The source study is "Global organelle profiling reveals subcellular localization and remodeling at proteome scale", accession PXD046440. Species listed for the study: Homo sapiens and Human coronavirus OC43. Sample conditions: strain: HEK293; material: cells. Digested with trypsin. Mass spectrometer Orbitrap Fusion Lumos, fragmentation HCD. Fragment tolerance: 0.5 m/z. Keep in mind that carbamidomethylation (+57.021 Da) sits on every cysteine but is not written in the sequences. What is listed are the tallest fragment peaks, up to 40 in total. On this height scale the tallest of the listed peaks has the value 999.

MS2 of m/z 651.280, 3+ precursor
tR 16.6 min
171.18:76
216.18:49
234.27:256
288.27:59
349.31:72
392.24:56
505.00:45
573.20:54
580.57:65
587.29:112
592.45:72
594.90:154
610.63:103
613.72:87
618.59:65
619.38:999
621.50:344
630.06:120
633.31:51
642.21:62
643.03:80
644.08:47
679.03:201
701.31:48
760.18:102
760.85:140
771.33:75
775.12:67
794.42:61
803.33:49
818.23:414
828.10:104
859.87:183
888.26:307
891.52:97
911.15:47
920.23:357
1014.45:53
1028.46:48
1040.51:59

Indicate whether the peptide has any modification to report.
Yep: oxidation on M3.

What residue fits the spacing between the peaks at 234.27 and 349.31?
Here the gap is 115.04, a match for aspartate (D) with its residue mass of 115.03.

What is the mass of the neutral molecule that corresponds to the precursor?
It comes to 1950.818 Da, via (m/z − 1.00728) × 3.

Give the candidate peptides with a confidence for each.
LGM[Oxidation]DYDGRPHCGLDDSK - 99%

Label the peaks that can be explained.
234.27 (y2) | 349.31 (y3) | 794.42 (y7) | 1028.46 (y9) | 621.50 (y11(2+)) | 679.03 (y12(2+)) | 760.18 (y13(2+)) | 818.23 (y14(2+)) | 891.52 (y15(2+)) | 594.90 (y15(3+)) | 920.23 (y16(2+)) | 613.72 (y16(3+)) | 171.18 (b2) | 859.87 (b15(2+)) | 216.18 (y2-H2O) | 911.15 (y16-H2O(2+))

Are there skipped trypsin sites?
No.